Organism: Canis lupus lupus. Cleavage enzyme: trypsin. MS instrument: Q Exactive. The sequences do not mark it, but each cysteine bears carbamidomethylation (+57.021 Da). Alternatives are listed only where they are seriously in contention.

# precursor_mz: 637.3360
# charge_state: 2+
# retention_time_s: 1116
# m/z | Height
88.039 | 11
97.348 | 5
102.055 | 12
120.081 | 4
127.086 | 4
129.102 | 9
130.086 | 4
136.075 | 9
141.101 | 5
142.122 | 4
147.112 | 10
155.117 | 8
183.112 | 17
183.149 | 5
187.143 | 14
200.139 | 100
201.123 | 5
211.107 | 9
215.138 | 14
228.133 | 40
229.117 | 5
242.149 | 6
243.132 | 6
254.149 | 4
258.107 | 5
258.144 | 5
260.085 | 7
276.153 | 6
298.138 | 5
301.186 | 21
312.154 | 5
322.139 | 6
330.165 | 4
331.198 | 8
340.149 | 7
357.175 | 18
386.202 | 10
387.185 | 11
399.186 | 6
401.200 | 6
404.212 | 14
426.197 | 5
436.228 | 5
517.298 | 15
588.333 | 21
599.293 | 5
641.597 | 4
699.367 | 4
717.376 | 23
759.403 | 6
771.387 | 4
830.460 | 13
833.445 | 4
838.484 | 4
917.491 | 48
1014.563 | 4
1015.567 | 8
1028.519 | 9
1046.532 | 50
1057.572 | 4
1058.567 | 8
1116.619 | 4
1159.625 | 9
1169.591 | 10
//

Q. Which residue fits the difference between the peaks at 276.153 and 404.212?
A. The observed gap, 128.059, agrees with the residue mass of glutamine (Q), 128.059.

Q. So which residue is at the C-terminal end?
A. Lysine, i.e. K.

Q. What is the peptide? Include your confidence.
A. NLESLEALQEK 99%

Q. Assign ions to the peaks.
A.
ion	m/z
imm(E)	102.06
y1-H2O+	129.10
y1-NH3+	130.09
y1+	147.11
int SL-H2O	183.11
a2+	200.14
int SL	201.12
b2-NH3+	211.11
int LE-CO	215.14
b2+	228.13
int LQ	242.15
int LE	243.13
int QE	258.11
y2-H2O+	258.14
y2+	276.15
int LES-H2O	312.15
int LES	330.17
b3-NH3+	340.15
b3+	357.18
y3-H2O+	386.20
y3-NH3+	387.19
int SLEA	401.20
y3+	404.21
b4-H2O+	426.20
y4+	517.30
y5+	588.33
y6-H2O+	699.37
y6+	717.38
y7+	830.46
y8+	917.49
y9-H2O+	1028.52
y9+	1046.53
y10+	1159.63

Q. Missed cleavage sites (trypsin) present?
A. None were missed.